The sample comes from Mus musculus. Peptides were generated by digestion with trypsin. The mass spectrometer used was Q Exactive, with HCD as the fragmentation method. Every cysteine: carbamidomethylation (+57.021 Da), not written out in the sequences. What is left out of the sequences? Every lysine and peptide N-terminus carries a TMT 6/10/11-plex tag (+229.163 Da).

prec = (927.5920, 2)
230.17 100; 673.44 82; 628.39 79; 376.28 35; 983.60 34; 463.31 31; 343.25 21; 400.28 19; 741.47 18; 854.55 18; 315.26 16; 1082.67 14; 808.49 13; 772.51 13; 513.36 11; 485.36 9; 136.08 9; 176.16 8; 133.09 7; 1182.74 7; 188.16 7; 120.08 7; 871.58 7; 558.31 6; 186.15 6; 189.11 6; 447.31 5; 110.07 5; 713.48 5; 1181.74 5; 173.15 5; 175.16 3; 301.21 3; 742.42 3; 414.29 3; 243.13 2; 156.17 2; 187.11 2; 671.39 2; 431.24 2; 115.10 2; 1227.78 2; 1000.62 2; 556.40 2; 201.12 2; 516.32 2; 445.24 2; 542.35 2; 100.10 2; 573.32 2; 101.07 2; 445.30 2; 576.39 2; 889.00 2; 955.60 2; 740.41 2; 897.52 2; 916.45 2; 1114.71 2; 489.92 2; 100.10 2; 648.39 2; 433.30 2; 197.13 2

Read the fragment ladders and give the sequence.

Neutral precursor mass: 1853.169 Da, from m/z 927.5920 at charge 2+.

y ladder (C-terminus first), start = water + proton (19.018):
y1 376.28: +357.26 = K(+229.16)
y2 463.31: +87.03 = S
y3 576.39: +113.08 = L/I
y4 673.44: +97.05 = P
y5 772.51: +99.07 = V
y6 871.58: +99.07 = V
y7 1000.62: +129.04 = E
The last y ion falls 853.56 short of MH+, which corresponds to residues not identified by this step

b series (read from the N-terminus; start 1.007, a proton):
b1 343.25: +342.24 = L/I with the terminal +229.16
b2 400.28: +57.03 = G
b3 513.36: +113.08 = L/I
b4 628.39: +115.03 = D
b5 741.47: +113.08 = L/I
b6 854.55: +113.08 = L/I
b7 983.60: +129.05 = E
b8 1082.67: +99.07 = V
b9 1181.74: +99.07 = V

The match is LGLDILEVVPISK (calculated mass 1853.164 Da). The masses do not tell L from I, so that choice is not read from the ladders.

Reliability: 99%
Ion assignments: {"230.17": "tag ion", "673.44": "y4", "628.39": "b4", "376.28": "y1", "983.60": "b7", "463.31": "y2", "343.25": "b1", "400.28": "b2", "741.47": "b5", "854.55": "b6", "315.26": "a1", "1082.67": "b8", "772.51": "y5", "513.36": "b3", "485.36": "a3", "1182.74": "b9 M+1", "871.58": "y6", "713.48": "a5", "1181.74": "b9", "243.13": "internal LE", "1000.62": "y7", "201.12": "internal IS", "445.30": "y2-H2O", "576.39": "y3", "955.60": "a7", "197.13": "internal VP"}